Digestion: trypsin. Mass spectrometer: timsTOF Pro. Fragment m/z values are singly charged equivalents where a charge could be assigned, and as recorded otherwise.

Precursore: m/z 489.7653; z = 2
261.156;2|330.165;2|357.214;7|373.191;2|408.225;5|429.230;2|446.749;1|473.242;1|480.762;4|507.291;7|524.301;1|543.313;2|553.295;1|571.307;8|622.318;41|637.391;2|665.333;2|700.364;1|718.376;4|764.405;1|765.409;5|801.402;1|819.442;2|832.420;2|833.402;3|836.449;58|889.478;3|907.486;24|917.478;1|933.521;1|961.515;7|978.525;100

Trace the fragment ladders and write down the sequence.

In neutral form, the 2+ precursor at m/z 489.7653 has a mass of 977.516 Da.

In the y series, reading runs from the C-terminus and begins at water plus a proton (19.018):
y2 261.156: +242.138 = perhaps E + L/I, or K + N (order unknown)
y3 408.225: +147.069 = F
y4 507.291: +99.066 = V
y5 622.318: +115.027 = D
y ion 836.449: +214.131 = perhaps L/I + T (order unknown)
y ion 907.486: +71.037 = A
The whole peptide (MH+) lies 71.04 above the last y ion, matching A

From the N-terminus, the b series, with one proton (1.007) as its origin:
b ion 357.214: +356.207 = residues left unassigned
b ion 571.307: +214.093 = perhaps D + V (order unknown)
b ion 718.376: +147.069 = F
b ion 832.420: +114.044 = N
Interval from the last b ion to the full peptide (MH+ less H2O): 128.09 = K

From these steps alone: AA<214.131>DVFNK.

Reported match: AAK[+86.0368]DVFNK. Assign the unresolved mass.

K[+86.0368] accounts for the 214.131 gap (calc. 214.132).
The whole peptide comes to 977.518 Da, against 977.516 measured.

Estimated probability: 90%
Assigned peaks: 978.53 -> parent, 836.45 -> y6, 622.32 -> y5, 907.49 -> y7, 571.31 -> b5, 357.21 -> b3, 507.29 -> y4, 408.23 -> y3, 480.76 -> parent-H2O++, 718.38 -> b6, 889.48 -> y7-H2O, 832.42 -> b7, 261.16 -> y2, 330.17 -> K[+86.0368]D internal, 429.23 -> K[+86.0368]DV internal, 543.31 -> a5, 700.36 -> b6-H2O, 553.30 -> b5-H2O